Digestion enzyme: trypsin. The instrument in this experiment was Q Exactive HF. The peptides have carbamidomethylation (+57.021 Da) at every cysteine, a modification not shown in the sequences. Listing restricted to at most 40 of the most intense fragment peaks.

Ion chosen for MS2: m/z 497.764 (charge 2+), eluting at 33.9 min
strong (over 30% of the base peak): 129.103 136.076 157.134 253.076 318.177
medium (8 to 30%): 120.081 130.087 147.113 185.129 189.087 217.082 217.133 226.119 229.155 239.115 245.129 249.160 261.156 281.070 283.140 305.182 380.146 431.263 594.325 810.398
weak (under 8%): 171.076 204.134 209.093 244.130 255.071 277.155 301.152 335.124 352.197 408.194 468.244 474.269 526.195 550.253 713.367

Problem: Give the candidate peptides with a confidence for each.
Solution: AISEYLGNK (99%)

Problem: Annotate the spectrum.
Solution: 129.10 = y1-H2O; 130.09 = y1-NH3; 136.08 = imm(Y); 147.11 = y1; 157.13 = a2; 185.13 = b2; 189.09 = int. SE-CO; 217.08 = int. SE; 244.13 = y2-NH3; 249.16 = int. YL-CO; 261.16 = y2; 277.16 = int. YL; 301.15 = y3-NH3; 318.18 = y3; 380.15 = int. SEY; 431.26 = y4; 594.33 = y5; 810.40 = y7

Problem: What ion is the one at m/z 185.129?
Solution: The ion at m/z 185.129 is b2, corresponding to the first 2 residues (AI), charge 1+.

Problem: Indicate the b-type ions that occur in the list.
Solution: b2.

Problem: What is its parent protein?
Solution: 3-oxoacyl-[acyl-carrier-protein] reductase (fabG, B4ETC9, Proteus mirabilis), residues 44 to 52.

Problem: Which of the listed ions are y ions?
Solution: y1, y2, y3, y4, y5 and y7.